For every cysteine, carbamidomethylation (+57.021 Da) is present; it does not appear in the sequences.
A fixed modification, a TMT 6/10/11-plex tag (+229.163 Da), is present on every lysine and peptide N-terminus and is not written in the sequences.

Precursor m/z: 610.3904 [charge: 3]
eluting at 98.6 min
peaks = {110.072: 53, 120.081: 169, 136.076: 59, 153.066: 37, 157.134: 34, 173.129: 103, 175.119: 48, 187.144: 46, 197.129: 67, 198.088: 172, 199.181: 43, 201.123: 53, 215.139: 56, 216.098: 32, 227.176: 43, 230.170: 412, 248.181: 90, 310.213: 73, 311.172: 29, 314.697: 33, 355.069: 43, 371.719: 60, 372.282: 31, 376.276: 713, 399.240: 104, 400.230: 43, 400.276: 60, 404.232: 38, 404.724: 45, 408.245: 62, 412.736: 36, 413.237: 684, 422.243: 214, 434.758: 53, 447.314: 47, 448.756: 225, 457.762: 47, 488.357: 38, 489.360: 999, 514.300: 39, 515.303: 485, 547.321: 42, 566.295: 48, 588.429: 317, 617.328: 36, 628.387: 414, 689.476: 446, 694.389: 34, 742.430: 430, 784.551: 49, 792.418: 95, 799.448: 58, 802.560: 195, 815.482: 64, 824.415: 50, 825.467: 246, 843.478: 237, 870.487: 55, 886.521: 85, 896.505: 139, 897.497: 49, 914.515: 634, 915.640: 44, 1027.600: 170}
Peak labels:
internal TV-28 173.13
internal LT-28 187.14
internal LT-18 197.13
internal NT-18 198.09
internal IL-28 199.18
internal TV 201.12
internal LT 215.14
internal NT 216.10
internal IL 227.18
tag ion 230.17
a2 372.28
y1 376.28
b2 400.28
y2 489.36
b3 515.30
y3 588.43
b4 628.39
y4 689.48
b5 742.43
y5-18 784.55
y5 802.56
a6 815.48
b6-18 825.47
b6 843.48
a7 886.52
b7-18 896.51
b7-17 897.50
b7 914.52
y6 915.64
b8 1027.60
Rank 1: GLDLNTAILTVLK
How sure: 99%
Theoretical neutral mass: 1828.1439 Da | Matched intensity: 71% | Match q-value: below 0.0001 | Precursor neutral mass: 1828.149 Da

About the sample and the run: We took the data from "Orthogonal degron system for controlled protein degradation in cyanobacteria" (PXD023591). Taxonomy: Synechococcus elongatus PCC 7942 = FACHB-805. The sample: strain: PCC 7942; method: TMT labelling, nanoLC-MS/MS Q Exactive HF-X, HCD DDA; mixed conditions: uninduced, 2 h induced, 4 h induced degron system (3 replicates each). Proteolytic enzyme: trypsin.